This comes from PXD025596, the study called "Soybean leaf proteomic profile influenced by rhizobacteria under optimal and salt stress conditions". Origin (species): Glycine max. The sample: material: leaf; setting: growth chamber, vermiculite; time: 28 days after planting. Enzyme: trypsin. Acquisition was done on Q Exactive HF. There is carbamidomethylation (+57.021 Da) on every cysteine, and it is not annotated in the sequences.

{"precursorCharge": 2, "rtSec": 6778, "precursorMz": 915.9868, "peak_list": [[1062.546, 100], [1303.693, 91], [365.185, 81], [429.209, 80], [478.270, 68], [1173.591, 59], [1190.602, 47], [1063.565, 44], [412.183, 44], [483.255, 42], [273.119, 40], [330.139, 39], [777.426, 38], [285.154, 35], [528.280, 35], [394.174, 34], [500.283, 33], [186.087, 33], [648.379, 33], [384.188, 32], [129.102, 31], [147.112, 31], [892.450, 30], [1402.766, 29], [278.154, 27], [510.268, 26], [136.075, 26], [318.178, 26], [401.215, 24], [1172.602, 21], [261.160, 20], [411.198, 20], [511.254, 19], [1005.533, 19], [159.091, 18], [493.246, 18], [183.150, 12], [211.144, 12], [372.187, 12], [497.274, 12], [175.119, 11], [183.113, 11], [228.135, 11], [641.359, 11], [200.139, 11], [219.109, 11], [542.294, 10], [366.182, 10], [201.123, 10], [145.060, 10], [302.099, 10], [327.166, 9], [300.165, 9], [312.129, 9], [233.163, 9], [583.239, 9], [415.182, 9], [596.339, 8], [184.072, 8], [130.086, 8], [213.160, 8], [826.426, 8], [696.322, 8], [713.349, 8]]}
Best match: VGSGQVIQGLDEGILSMK
How sure: very high, 99%
PTMs: none
Chemical formula: C78H135N21O27S
Calculated monoisotopic mass: 1829.9557 Da
Error: +1.8 ppm
Share of listed intensity explained: 75%
Cleavages seen: 12 of 17
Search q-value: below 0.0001
Neutral mass: 1829.959 Da
Fragment ions:
  1062.546 y10
  1303.693 y12
  365.185 y3
  429.209 b5
  478.270 y4
  1173.591 y11-NH3
  1190.602 y11
  412.183 b5-NH3
  273.119 int SGQ
  330.139 int GSGQ
  777.426 y7
  285.154 int GQV
  528.280 b6
  500.283 a6
  186.087 int GQ
  648.379 y6
  129.102 a2
  147.112 y1
  892.450 y8
  1402.766 y13
  278.154 y2
  510.268 b6-H2O
  401.215 a5
  1172.602 y11-H2O
  411.198 b5-H2O
  511.254 b6-NH3
  1005.533 y9
  372.187 int SGQV
  183.113 int LS-H2O
  228.135 int QV
  641.359 b7
  200.139 int QV-CO
  201.123 int LS
  145.060 int GS
  302.099 int DEG
  415.182 int GLDE
  130.086 y1-NH3
  213.160 int VI
  826.426 b9